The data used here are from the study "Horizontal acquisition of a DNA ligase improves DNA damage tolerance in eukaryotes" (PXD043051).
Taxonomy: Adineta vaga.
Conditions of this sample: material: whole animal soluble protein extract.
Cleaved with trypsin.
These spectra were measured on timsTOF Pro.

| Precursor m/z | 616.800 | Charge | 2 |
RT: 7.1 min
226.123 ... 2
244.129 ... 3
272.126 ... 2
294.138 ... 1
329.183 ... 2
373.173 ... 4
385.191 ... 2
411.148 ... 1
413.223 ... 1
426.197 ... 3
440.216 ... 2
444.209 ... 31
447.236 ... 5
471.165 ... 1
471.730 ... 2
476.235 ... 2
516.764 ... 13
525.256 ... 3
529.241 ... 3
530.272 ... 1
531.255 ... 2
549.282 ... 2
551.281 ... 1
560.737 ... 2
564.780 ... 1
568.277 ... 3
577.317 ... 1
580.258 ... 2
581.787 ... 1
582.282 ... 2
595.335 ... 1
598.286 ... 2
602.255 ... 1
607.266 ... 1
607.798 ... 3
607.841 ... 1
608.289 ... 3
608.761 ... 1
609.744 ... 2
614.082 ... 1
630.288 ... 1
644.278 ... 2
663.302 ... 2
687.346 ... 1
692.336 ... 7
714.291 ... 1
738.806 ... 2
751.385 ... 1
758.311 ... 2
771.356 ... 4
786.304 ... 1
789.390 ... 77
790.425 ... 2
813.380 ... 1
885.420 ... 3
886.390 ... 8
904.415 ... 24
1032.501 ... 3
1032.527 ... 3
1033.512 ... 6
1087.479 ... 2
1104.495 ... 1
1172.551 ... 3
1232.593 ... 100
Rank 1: AEKDPGSTWNK
P(correct): 99%
Chemical formula: C53H81N15O19
Intensity explained: 75%
Cleavages seen: 6 of 10
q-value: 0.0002
Residues whose order the peaks leave open: A1-E2, S7-T8, W9-K11
Peak identities:
447.236,y3+
692.336,y6+
789.390,y7+
904.415,y8+
516.764,y9++
329.183,b3+
444.209,b4+
598.286,b6+
244.129,y2-NH3+
530.272,y4-H2O+
531.255,y4-NH3+
426.197,b4-H2O+
607.798,precursor-H2O++
608.289,precursor-NH3++
1232.593,precursor+
373.173,int. EKD
529.241,int. PGSTW